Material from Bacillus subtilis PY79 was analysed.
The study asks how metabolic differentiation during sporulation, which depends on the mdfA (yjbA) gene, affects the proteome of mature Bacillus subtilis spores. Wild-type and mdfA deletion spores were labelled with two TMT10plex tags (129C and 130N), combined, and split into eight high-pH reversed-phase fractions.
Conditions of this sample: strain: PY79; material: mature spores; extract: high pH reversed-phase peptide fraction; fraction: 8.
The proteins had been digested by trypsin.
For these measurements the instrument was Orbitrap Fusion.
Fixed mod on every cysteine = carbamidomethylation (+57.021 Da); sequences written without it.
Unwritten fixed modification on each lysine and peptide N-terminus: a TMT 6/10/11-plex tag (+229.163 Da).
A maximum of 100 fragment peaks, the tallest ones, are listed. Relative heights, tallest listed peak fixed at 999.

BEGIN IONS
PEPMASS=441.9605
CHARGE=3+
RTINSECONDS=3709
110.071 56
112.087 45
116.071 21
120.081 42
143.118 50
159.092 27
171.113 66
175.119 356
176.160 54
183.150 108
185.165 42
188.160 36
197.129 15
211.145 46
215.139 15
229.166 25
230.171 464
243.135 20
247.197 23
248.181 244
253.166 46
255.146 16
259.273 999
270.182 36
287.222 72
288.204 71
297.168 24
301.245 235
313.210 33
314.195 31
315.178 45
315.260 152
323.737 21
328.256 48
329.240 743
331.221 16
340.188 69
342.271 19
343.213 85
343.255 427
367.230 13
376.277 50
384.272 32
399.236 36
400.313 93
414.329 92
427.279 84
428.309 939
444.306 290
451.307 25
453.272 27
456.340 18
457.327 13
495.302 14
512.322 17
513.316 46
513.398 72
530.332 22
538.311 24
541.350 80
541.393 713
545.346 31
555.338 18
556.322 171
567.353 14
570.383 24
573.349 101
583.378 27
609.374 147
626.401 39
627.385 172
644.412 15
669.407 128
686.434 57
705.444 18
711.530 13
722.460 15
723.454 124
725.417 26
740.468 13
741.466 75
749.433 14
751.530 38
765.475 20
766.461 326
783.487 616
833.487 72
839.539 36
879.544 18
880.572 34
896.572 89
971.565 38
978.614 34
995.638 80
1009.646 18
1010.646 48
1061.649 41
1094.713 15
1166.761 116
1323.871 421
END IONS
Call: VVIPIELRR
Certainty: 99%
Modified residues: only the fixed ones
Molecular formula: C58[13C]4H111N16[15N]O14
Mass error: -0.3 ppm
Intensity explained: 62%
Organism: Bacillus subtilis
Precursor neutral mass: 1322.860 Da
Order not shown by the fragments: none
Peak annotations: 112.09 -> imm R-NH3; 175.12 -> y1; 183.15 -> internal IP-CO; 211.15 -> internal IP; 215.14 -> internal IE-CO; 230.17 -> intact tag; 243.14 -> internal IE; 301.25 -> a1; 313.21 -> y2-H2O; 314.20 -> y2-NH3; 329.24 -> b1; 331.22 -> y2; 340.19 -> internal PIE; 399.24 -> internal ELR; 400.31 -> a2; 427.28 -> y3-NH3; 428.31 -> b2; 444.31 -> y3; 453.27 -> internal IPIE; 512.32 -> internal IELR; 513.40 -> a3; 541.39 -> b3; 555.34 -> y4-H2O; 556.32 -> y4-NH3; 573.35 -> y4; 609.37 -> internal PIELR; 669.41 -> y5-NH3; 686.43 -> y5; 751.53 -> b5; 765.48 -> y6-H2O; 766.46 -> y6-NH3; 783.49 -> y6; 879.54 -> y7-NH3; 880.57 -> b6; 896.57 -> y7; 978.61 -> y8-NH3; 995.64 -> y8; 1323.87 -> parent